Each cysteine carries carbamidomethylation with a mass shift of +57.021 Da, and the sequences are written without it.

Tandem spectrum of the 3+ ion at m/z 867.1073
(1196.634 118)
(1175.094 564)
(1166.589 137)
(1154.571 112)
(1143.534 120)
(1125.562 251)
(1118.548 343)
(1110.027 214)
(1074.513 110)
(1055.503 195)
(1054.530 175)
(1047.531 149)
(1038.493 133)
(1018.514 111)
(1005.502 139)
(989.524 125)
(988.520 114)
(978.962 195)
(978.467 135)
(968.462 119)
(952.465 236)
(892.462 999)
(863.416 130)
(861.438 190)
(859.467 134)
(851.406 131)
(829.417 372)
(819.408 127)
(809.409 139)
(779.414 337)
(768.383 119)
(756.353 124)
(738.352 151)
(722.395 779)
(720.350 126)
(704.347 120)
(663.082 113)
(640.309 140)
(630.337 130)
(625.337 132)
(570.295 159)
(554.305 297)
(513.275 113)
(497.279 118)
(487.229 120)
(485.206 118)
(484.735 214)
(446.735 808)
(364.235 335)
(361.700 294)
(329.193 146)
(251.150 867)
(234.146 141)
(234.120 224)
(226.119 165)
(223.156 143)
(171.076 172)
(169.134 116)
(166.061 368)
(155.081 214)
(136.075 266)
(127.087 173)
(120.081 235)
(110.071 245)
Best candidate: IHLQTTDYGNFLAHETNPLTVSK (90%)
Mods: none
Molecular formula: C116H179N31O37
Calculated mass: 2598.3078 Da
Error: -3.0 ppm
Intensity explained: 39%
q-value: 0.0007
From protein: V-type proton ATPase subunit d 2 (Atp6v0d2, Q5FVL0)
Organism: Rattus norvegicus
Neutral mass: 2598.300 Da
Residues the ladder does not order: T5-D7, Y8-N10, F11-L12, A13-H14, E15-N17, P18-V21, S22-K23
Peak labels:
(1196.634 118) [y11]
(1175.094 564) [y21++]
(1166.589 137) [y21-NH3++]
(1154.571 112) [?]
(1143.534 120) [b10]
(1125.562 251) [b20-NH3++]
(1118.548 343) [y20++]
(1110.027 214) [y20-NH3++]
(1074.513 110) [b19-H2O++]
(1055.503 195) [?]
(1054.530 175) [y19++]
(1047.531 149) [?]
(1038.493 133) [?]
(1018.514 111) [?]
(1005.502 139) [?]
(989.524 125) [y9 iso1]
(988.520 114) [y9]
(978.962 195) [b17++ iso1]
(978.467 135) [b17++]
(968.462 119) [?]
(952.465 236) [?]
(892.462 999) [?]
(863.416 130) [?]
(861.438 190) [p-NH3+++]
(859.467 134) [?]
(851.406 131) [?]
(829.417 372) [y22+++]
(819.408 127) [?]
(809.409 139) [b7]
(779.414 337) [?]
(768.383 119) [?]
(756.353 124) [?]
(738.352 151) [?]
(722.395 779) [?]
(720.350 126) [?]
(704.347 120) [?]
(663.082 113) [?]
(640.309 140) [?]
(630.337 130) [?]
(625.337 132) [?]
(570.295 159) [?]
(554.305 297) [?]
(513.275 113) [?]
(497.279 118) [?]
(487.229 120) [?]
(485.206 118) [?]
(484.735 214) [?]
(446.735 808) [?]
(364.235 335) [b3]
(361.700 294) [?]
(329.193 146) [?]
(251.150 867) [b2]
(234.146 141) [y2]
(234.120 224) [?]
(226.119 165) [?]
(223.156 143) [a2]
(171.076 172) [?]
(169.134 116) [?]
(166.061 368) [?]
(155.081 214) [?]
(136.075 266) [immonium Y]
(127.087 173) [?]
(120.081 235) [immonium F]
(110.071 245) [immonium H]

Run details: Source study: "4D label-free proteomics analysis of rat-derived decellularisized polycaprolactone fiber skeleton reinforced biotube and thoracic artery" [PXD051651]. Sample species: Rattus norvegicus. Conditions of this sample: material: decellularized polycaprolactone fiber reinforced biotube. Protease for the digest: trypsin. Peptides were fragmented with HCD and the spectra were recorded on Orbitrap Fusion.